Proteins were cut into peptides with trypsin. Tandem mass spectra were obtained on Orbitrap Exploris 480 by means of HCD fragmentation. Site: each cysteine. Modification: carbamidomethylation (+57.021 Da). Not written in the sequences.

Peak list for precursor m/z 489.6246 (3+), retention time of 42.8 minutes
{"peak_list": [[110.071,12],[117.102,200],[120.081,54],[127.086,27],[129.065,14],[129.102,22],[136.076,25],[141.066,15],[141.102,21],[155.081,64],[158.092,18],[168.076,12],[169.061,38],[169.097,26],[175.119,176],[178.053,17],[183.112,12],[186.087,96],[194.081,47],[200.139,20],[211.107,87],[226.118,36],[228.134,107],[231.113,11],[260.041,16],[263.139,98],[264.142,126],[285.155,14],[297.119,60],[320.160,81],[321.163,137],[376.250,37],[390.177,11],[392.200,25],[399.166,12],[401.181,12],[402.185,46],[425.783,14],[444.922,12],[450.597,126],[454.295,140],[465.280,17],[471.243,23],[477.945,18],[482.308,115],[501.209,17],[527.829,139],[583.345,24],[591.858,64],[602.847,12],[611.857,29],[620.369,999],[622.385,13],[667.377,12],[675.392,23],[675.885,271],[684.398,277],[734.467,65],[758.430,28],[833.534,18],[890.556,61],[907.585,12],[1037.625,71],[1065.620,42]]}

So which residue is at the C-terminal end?
That is arginine (R).

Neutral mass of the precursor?
Take the m/z, subtract 1.00728, multiply what remains by 3, and you get 1465.852 Da.

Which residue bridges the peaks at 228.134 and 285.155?
It works out to 57.021, which fits glycine (G) (residue mass 57.021).

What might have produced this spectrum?
VQGQFGVIRPPLR, 99%

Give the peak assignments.
y11++ (620.369) | y12++ (684.398) | y12-NH3++ (675.885) | y1 (175.119) | y8++ (454.295) | y9++ (527.829) | y4 (482.308) | b2 (228.134) | QG internal (186.087) | b2-NH3 (211.107) | y9-NH3 (1037.625) | y6-NH3 (734.467) | y10++ (591.858) | y8-NH3 (890.556) | immonium F (120.081) | y6++ (376.250) | y11-NH3++ (611.857) | y10-NH3++ (583.345) | a2 (200.139) | y1-NH3 (158.092) | y7-NH3 (833.534) | y4-NH3 (465.280) | y7++ (425.783) | b3 (285.155) | y8 (907.585) | GQFG internal (390.177)

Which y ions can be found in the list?
y1, y4, y6, y7, y8, y9, y10, y11 and y12.

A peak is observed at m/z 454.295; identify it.
At m/z 454.295 the ion is y8++, which denotes the last 8 residues (GVIRPPLR), charge 2+.

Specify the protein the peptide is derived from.
Cruciferin CRU4 (CRU4, P33522, Brassica napus), residues 251 to 263 (not unique: other genes encoding it, 5).

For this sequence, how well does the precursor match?
Since the calculated m/z is 489.6245, the error works out to +0.1 ppm.